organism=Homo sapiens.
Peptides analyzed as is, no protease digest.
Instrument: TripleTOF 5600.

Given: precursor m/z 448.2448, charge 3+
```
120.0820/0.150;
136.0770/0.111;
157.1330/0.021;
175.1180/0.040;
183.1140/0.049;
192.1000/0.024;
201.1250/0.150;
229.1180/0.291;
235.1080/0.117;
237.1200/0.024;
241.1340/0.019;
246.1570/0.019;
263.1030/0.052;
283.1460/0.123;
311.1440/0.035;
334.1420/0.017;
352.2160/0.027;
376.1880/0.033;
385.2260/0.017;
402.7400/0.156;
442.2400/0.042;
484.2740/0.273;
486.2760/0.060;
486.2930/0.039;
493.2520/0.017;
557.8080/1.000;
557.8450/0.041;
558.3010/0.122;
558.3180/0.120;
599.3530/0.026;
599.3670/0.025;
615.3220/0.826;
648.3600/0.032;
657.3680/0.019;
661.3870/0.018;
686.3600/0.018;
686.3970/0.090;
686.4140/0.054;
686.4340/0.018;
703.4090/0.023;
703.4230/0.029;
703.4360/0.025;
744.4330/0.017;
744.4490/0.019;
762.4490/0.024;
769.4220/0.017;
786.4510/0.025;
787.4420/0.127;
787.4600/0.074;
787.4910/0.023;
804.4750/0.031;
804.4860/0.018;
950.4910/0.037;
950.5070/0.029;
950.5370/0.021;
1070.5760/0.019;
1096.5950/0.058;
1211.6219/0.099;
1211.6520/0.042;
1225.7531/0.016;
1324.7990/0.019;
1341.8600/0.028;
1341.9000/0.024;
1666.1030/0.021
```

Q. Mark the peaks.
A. 175.1180 = y(1) | 246.1570 = y(2) | 703.4230 = y(6) | 352.2160 = y(6) 2+ | 804.4750 = y(7) | 402.7400 = y(7) 2+ | 484.2740 = y(8) 2+ | 557.8080 = y(9) 2+ | 615.3220 = y(10) 2+ | 229.1180 = b(2) | 376.1880 = b(3) | 385.2260 = y(3)-NH3 | 486.2760 = y(4)-NH3 | 599.3670 = y(5)-NH3 | 686.3970 = y(6)-NH3 | 786.4510 = y(7)-H2O | 787.4420 = y(7)-NH3 | 950.5070 = y(8)-NH3 | 1096.5950 = y(9)-H2O | 1211.6219 = y(10)-H2O | 201.1250 = a(2) | 442.2400 = p-H2O 3+ | 235.1080 = int. DF-CO | 263.1030 = int. DF | 283.1460 = int. FY-CO | 311.1440 = int. FY | 120.0820 = immonium F | 136.0770 = immonium Y | 558.3010 = y(9) 2+ iso1 | 558.3180 = y(9) 2+ iso1

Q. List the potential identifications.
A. IDFYTSITRAR
Confidence: 0.99

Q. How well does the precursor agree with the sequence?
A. The m/z calculates to 448.2420, so the error is +6.3 ppm.